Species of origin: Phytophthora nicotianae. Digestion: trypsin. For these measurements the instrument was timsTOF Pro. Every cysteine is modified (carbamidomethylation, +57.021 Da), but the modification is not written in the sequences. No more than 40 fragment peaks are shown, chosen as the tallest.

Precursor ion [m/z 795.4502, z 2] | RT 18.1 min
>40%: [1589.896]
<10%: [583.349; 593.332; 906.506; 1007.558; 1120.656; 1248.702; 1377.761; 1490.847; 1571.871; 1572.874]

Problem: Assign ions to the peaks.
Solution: 593.332 is y5, 906.506 is y8 +GQK, 1007.558 is y9 +T, 1120.656 is y10 +L, 1248.702 is y11 +Q, 1377.761 is y12 +E, 1490.847 is y13 +L, 583.349 is b5, 1589.896 is prec

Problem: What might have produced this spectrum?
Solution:
#1 VLEQLTGQKPVYSK	firm, 99%

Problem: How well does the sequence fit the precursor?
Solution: The error is +2.1 ppm relative to the theoretical m/z of 795.4485.

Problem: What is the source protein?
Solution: 50S ribosomal protein L5, chloroplastic (AM587_10010144, W2IBN0), residues 37 to 50; it is shared, with other genes numbering 1.

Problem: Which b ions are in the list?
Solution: b5.

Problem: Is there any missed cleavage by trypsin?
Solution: Missed sites: 0.